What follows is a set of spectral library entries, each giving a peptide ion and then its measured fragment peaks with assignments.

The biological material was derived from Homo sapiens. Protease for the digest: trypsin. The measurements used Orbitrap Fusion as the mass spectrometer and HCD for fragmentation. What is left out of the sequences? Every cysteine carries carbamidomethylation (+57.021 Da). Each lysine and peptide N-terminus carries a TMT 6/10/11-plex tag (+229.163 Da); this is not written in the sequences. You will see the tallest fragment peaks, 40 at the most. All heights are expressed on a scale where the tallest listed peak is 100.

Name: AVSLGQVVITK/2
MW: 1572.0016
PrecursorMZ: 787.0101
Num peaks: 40
120.08 15
136.08 12
175.12 27
226.27 15
230.17 100 intact tag
248.18 66
273.21 16 a1
301.21 28 b1
331.21 11
343.25 11
345.20 22
358.23 11
359.21 9
376.28 29 y1
400.27 17 b2
444.26 10
457.30 12
477.32 15 y2
487.31 15 b3
531.30 10
585.35 11
586.36 12
588.32 67
590.40 13 y3
607.33 15
659.39 55
667.39 9
672.39 15
673.39 23
687.39 86
689.48 16 y4
758.47 20
780.92 9
816.45 9
823.48 18
881.46 11
884.54 15 b7
945.49 12
973.62 11 y7
983.60 17 b8
Confidence: 99%

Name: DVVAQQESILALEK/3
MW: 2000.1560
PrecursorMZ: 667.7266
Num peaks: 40
120.08 10
157.13 12 int(LA-CO)
185.13 7 int(LA)
200.10 25 int(AQ)
223.14 10
226.27 27
230.17 36 intact tag
240.10 18 int(QE-H2O)
257.12 9 int(QQ)
258.11 16 int(QE)
307.69 24
309.12 7
310.10 9
316.20 7
327.13 23
345.20 9 b1
362.69 22
371.72 21
376.27 73 y1
380.23 9
435.75 18
444.26 27 b2
487.31 8 y2-H2O
500.27 17
505.32 82 y2
534.78 13
543.33 100 b3
543.78 7
573.34 8
614.37 91 b4
618.40 68 y3
631.39 9
689.44 71 y4
714.43 7 a5
742.43 92 b5
802.52 45 y5
870.49 20 b6
999.55 19
1068.55 47 b8-H2O
1086.56 22 b8
Confidence: 99%

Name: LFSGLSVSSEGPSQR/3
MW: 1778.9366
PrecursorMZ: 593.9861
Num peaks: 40
120.08 19 imm F
158.09 6 y1-NH3
159.11 26 int(SV-CO)
175.07 7 int(SS)
175.12 29 y1
187.11 11 int(SV)
226.28 10
230.17 24 intact tag
240.13 7
244.13 8 y4++
256.13 7
315.26 9 a1
343.25 20 b1
376.27 6
390.21 8 y3
408.74 8
417.75 7
470.24 7 y4-NH3
487.26 31 y4
490.32 14 b2
527.26 15 y5-NH3
544.28 95 y5
577.35 25 b3
606.37 8
616.36 8 b4-H2O
633.37 6
634.37 100 b4
673.32 21 y6
719.46 22 a5
747.46 54 b5
748.45 21
749.43 7
760.36 37 y7
806.49 9 a6
811.37 8
816.48 68 b6-H2O
834.49 57 b6
847.39 71 y8
946.46 9 y9
1033.49 6 y10
Confidence: 99%

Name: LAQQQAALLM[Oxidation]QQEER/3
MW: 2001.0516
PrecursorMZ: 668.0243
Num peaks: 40
175.12 32 y1
180.10 11
230.17 28 intact tag
240.10 38
257.12 12 int(QQ)
271.68 32
280.19 20
304.16 19 y2
315.26 11 a1
335.71 40
343.25 30 b1
344.22 18
351.13 13
391.22 15
399.74 37
414.29 84 b2
431.32 17
433.20 9 y3
435.25 36
514.35 9 a3
542.35 100 b3
559.38 9
561.26 12 y4
636.90 22
670.41 51 b4
671.42 13
672.29 10 y5-NH3
689.32 27 y5
772.36 40 y6-CH4SO
798.47 24 b5
836.35 19 y6
869.51 21 b6
885.44 45 y7-CH4SO
940.54 30 b7
949.44 13 y7
998.52 29 y8-CH4SO
1053.62 9 b8
1062.52 10 y8
1069.56 31 y9-CH4SO
1140.59 21 y10-CH4SO
Confidence: 99%